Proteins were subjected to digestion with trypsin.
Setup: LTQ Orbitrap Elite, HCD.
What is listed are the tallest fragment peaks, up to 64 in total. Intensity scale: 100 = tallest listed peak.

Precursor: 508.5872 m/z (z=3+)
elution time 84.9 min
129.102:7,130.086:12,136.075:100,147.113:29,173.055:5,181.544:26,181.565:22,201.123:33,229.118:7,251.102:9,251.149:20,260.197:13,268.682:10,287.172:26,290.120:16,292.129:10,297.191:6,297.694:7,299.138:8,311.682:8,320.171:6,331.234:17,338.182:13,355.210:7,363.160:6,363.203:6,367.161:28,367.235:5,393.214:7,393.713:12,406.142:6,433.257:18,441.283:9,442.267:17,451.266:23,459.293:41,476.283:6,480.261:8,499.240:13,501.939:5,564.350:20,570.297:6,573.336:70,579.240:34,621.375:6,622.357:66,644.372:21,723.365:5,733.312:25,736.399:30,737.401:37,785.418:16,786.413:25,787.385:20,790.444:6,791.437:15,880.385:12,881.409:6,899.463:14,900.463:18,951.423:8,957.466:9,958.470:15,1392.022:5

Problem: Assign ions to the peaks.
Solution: y3 +TSR at 363.20; y4 +L at 476.28; y5 +P at 573.34; y5++ at 287.17; y6 +A at 644.37; y7 +F at 791.44; b4 at 579.24; b4++ at 290.12; b6 +PG at 733.31; b6++ at 367.16; b7 +F at 880.39; b8 +A at 951.42

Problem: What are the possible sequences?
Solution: HFFM(+15.99)PGFAPLTSR (95%)

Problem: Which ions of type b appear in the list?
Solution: b4, b6, b7 and b8.

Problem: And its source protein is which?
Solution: Tubulin beta-4A chain (Tubb4a, Q9D6F9), residues 264 to 276; it is shared, with other genes numbering 4.

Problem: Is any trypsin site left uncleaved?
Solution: Count: 0.

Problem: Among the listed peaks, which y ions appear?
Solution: y3, y4, y5, y6 and y7.